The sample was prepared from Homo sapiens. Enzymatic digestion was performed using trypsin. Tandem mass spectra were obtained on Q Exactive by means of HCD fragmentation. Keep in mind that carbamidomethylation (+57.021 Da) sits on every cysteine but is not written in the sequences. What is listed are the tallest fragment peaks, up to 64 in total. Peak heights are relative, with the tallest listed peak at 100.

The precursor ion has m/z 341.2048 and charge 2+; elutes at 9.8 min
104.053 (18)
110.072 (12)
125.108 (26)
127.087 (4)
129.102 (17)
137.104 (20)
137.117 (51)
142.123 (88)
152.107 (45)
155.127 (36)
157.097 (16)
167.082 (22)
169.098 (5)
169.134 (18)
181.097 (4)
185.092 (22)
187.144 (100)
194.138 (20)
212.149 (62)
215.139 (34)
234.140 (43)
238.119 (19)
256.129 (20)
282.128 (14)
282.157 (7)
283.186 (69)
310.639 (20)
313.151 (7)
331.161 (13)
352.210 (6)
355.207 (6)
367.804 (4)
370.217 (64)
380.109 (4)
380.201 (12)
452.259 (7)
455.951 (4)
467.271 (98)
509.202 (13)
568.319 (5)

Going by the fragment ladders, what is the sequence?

Precursor: m/z 341.2048; charge: 2+; neutral mass: 680.395 Da.

The y-ion series, read from the C-terminus, with a start of 19.018 (water plus a proton):
y1 155.127: +136.109 = K(+8.01)
y2 212.149: +57.022 = G
y3 283.186: +71.037 = A
y4 370.217: +87.031 = S
y5 467.271: +97.054 = P
y6 568.319: +101.048 = T
Beyond the last y ion, up to the whole peptide (MH+): 113.08 = L/I

Spectrum assigned to LTPSAGK[Label:13C(6)15N(2)] (calc. 680.395 Da). The steps do not tell L from I, so the letters chosen there are not shown by the ladders.

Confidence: very high
Assigned peaks:
137.117	y1-H2O
155.127	y1
157.097	PS-CO internal
167.082	PS-H2O internal
185.092	PS internal
187.144	a2
194.138	y2-H2O
212.149	y2
215.139	b2
234.140	y5++
238.119	PSA-H2O internal
256.129	PSA internal
283.186	y3
313.151	PSAG internal
352.210	y4-H2O
370.217	y4
467.271	y5
568.319	y6